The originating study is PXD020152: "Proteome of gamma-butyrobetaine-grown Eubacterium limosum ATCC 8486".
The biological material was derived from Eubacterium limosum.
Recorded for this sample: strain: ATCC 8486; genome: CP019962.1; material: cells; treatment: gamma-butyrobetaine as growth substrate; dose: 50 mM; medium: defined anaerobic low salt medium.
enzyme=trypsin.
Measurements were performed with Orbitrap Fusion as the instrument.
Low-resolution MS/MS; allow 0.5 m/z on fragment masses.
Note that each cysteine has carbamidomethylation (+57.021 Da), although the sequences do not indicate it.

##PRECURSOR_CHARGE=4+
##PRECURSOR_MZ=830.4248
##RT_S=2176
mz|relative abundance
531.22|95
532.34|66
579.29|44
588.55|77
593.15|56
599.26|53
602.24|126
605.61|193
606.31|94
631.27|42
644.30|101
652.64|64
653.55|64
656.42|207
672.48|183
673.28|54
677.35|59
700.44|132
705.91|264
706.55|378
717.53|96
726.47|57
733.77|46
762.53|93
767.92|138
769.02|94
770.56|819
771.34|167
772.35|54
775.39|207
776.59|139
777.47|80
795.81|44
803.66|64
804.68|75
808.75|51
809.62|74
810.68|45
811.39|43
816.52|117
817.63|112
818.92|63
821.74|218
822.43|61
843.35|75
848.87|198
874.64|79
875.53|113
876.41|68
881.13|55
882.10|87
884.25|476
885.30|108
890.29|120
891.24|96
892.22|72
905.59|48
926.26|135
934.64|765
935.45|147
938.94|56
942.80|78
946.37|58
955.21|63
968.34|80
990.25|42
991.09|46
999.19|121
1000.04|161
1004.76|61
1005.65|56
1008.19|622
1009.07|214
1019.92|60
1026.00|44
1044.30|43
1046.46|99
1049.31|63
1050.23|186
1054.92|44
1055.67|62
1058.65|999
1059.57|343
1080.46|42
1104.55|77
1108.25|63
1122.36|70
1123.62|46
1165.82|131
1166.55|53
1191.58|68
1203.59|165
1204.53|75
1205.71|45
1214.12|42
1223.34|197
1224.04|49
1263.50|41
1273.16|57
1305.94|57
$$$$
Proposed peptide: DKFTIGIVDDVTFTNLEVTDNIHTVPEGTK
Confidence: 0.99
Could also be: -
Modifications: none
Chemical formula: C147H232N36O51
Error: +1.0 ppm
Intensity explained: 42%
Protein: Pyruvate:ferredoxin oxidoreductase (nifJ, A0AAC9W427)
Residues whose order the peaks leave open: D1-I7, N15-L16, E17-V18, T19-V25, P26-K30
Peak assignments: 531.22 y5; 602.24 b11²⁺; 644.30 b6-H2O; 656.42 y12²⁺; 672.48 y18³⁺; 770.56 y14²⁺; 775.39 b7; 848.87 y23³⁺; 884.25 y16²⁺; 934.64 y17²⁺; 1008.19 y18²⁺; 1058.65 y19²⁺; 1104.55 b10; 1165.82 y21²⁺; 1203.59 b11; 1204.53 b11 M+1; 1223.34 y22²⁺